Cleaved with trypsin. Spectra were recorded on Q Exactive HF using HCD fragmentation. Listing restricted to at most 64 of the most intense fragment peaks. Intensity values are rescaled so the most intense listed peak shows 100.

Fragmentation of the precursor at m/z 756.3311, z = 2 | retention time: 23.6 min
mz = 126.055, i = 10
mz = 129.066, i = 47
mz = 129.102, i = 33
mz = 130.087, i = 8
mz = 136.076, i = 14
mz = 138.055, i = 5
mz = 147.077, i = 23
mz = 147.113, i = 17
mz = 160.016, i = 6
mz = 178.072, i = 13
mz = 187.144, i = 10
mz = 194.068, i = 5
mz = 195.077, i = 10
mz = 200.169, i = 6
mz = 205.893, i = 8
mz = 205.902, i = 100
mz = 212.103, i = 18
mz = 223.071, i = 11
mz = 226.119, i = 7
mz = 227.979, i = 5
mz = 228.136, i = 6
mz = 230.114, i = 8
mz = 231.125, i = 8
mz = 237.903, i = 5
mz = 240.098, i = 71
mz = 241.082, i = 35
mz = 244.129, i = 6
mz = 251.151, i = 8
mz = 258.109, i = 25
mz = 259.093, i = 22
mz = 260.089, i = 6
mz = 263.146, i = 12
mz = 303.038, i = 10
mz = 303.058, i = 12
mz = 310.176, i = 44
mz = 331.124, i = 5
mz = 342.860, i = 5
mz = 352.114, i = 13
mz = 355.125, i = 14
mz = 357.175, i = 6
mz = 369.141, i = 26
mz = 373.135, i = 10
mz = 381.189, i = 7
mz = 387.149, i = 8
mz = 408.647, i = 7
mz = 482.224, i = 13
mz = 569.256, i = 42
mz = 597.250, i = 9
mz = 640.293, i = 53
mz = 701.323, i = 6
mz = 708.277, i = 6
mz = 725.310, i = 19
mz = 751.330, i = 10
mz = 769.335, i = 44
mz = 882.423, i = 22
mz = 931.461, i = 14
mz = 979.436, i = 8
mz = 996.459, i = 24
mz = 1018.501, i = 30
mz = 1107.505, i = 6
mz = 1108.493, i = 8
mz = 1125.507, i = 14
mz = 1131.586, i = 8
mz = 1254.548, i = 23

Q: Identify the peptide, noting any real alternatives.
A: EQEENLEASGDYK, secure, 99%

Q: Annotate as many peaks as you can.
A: 147.113 y1+; 310.176 y2+; 482.224 y4+; 569.256 y5+; 640.293 y6+; 769.335 y7+; 882.423 y8+; 996.459 y9+; 1125.507 y10+; 1254.548 y11+; 258.109 b2+; 387.149 b3+; 129.102 y1-H2O+; 130.087 y1-NH3+; 751.330 y7-H2O+; 979.436 y9-NH3+; 240.098 b2-H2O+; 241.082 b2-NH3+; 369.141 b3-H2O+; 725.310 b6-H2O+; 230.114 a2+; 228.136 internal NL; 259.093 internal EE; 260.089 internal SGD; 331.124 internal ASGD; 355.125 internal EEN-H2O; 357.175 internal ENL; 373.135 internal EEN; 136.076 Imm-Y

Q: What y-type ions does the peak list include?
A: y1, y2, y4, y5, y6, y7, y8, y9, y10 and y11.

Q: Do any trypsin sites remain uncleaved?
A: None present.